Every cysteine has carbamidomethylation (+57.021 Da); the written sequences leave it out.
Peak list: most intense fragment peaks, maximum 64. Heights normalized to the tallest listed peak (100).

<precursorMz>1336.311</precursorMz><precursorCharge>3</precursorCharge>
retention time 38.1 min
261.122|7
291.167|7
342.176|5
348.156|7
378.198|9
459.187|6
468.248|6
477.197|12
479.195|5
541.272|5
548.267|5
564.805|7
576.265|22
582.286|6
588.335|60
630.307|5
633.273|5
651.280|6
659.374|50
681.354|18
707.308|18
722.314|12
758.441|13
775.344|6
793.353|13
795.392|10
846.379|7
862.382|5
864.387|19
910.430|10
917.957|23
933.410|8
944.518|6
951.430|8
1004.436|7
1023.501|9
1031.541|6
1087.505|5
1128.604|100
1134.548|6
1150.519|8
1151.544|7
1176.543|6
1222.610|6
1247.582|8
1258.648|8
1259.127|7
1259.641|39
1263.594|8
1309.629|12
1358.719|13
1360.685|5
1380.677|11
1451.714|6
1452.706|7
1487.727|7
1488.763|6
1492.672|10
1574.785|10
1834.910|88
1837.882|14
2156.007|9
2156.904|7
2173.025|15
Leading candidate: YEWTAAAASAQLDNPELQNVPYSEVMPSWVAPLSSGK [99%]
Explained intensity: 79%
Backbone bonds with an ion: 21 of 36
Protein's organism: Myxococcus xanthus
Order not fixed by the main ion series: Y1-W3, T4-A5, A10-Q11, D13-N14, P15-V20, P21-Y22, S23-E24, P32-L33, S35-K37
Peak annotations:
ion	m/z
internal PY	261.122
y3	291.167
internal QNV	342.176
internal PYS	348.156
y4	378.198
internal PELQ	468.248
internal PYSE	477.197
b3	479.195
y11^2	564.805
internal PYSEV	576.265
internal PELQN	582.286
y6	588.335
b5-18	633.273
b5	651.280
y7	659.374
internal PELQNV	681.354
internal PYSEVM	707.308
b6	722.314
y8	758.441
b7-18	775.344
b7	793.353
b8-18	846.379
b8	864.387
y17^2	917.957
b9-18	933.410
y9	944.518
b9	951.430
b10-18	1004.436
y10	1031.541
y11	1128.604
b11	1150.519
y12	1259.641
b12	1263.594
y13	1358.719
b14	1492.672
y15	1574.785
y17	1834.910
b20-17	2156.007
b20	2173.025

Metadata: The analysed material came from Myxococcus xanthus. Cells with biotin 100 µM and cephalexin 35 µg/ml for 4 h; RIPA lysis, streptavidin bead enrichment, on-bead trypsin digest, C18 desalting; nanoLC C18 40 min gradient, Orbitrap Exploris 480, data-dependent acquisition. Proteins were proteolysed with trypsin. Acquisition: HCD on Orbitrap Exploris 480.